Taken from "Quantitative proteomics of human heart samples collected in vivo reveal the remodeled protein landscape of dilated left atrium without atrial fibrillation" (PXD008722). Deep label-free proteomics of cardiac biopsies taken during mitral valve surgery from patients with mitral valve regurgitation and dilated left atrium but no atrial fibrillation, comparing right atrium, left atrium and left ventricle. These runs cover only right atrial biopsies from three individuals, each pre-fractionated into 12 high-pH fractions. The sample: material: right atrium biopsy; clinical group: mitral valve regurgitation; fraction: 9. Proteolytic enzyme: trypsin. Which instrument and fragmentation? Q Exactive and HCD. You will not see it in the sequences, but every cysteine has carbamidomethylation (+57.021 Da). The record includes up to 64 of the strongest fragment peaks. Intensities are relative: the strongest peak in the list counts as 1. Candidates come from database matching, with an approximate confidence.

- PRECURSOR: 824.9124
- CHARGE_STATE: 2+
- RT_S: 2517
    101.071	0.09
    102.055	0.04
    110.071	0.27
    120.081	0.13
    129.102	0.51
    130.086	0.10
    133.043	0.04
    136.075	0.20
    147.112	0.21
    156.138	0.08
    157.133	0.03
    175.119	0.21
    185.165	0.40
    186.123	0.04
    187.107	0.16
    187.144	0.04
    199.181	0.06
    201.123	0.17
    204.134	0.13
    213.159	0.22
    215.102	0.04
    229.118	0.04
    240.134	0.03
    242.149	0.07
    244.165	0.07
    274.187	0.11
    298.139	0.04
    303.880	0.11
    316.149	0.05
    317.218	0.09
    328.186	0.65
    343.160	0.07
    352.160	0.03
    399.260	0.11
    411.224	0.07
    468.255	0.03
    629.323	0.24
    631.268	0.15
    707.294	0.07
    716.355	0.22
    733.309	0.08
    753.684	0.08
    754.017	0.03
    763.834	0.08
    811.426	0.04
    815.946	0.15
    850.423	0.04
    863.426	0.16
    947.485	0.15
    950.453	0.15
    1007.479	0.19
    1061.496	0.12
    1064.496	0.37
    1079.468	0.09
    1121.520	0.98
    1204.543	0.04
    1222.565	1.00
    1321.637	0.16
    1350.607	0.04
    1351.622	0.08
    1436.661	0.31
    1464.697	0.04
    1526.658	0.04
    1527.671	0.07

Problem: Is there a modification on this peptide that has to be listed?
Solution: None to report.

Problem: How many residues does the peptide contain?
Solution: Residue count: 16.

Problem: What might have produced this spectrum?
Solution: VIDVTGGGSFSPEEVR 0.99

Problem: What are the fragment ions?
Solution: Imm-E = 102.06, Imm-F = 120.08, y1 = 175.12, a2 = 185.17, internal DV-CO = 187.11, internal VT = 201.12, b2 = 213.16, internal DV = 215.10, internal ID = 229.12, y2 = 274.19, internal DVT-H2O = 298.14, internal DVT = 316.15, b3 = 328.19, y5 = 629.32, y6 = 716.36, y7 = 863.43, y8 = 950.45, y9 = 1007.48, y10 = 1064.50, y11 = 1121.52, y12 = 1222.57, y13 = 1321.64, y14 = 1436.66

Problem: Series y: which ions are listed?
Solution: y1, y2, y5, y6, y7, y8, y9, y10, y11, y12, y13 and y14.